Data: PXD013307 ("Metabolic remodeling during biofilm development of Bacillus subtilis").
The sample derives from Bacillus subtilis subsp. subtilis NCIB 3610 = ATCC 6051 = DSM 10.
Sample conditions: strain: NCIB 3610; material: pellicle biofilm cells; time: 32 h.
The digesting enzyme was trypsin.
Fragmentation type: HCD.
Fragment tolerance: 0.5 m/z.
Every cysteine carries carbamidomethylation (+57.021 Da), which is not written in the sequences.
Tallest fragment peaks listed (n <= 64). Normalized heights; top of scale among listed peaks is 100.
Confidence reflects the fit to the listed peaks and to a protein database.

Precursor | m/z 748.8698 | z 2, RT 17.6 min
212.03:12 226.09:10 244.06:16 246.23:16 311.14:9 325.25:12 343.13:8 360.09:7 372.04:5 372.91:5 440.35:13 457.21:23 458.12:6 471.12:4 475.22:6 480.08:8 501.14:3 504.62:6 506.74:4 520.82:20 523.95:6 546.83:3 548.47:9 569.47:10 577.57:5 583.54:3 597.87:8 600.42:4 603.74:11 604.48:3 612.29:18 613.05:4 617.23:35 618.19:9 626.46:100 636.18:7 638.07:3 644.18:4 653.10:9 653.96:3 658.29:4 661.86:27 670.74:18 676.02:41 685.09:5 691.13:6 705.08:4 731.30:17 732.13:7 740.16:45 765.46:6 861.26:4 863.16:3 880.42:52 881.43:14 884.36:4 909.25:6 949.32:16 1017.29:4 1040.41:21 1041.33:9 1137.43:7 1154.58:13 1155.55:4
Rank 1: GVSVHREDCPNVK [99%]
Formula: C61H101N21O21S; Theoretical neutral mass: 1495.7202 Da; Mass error: +3.3 ppm; Backbone bonds with an ion: 11 of 12; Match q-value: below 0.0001; From protein: GTP pyrophosphokinase (relA, O54408); Protein positions: 620-632; Protein's organism: Bacillus subtilis; Observed mass: 1495.725 Da; Order not shown by the fragments: G1-V2
Ions assigned: 226.09 (b3-18) | 244.06 (b3) | 246.23 (y2) | 325.25 (b4-18) | 360.09 (y3) | 457.21 (y4) | 458.12 (y4 iso1) | 480.08 (b5) | 520.82 (b9^2) | 617.23 (y5) | 618.19 (y5 iso1) | 626.46 (b11^2) | 636.18 (b6) | 661.86 (y11-18^2) | 670.74 (y11^2) | 676.02 (b12^2) | 740.16 (precursor-18^2) | 765.46 (b7) | 861.26 (y7) | 880.42 (b8) | 881.43 (b8 iso1) | 1040.41 (b9) | 1041.33 (b9 iso1) | 1154.58 (y9) | 1155.55 (y9 iso1)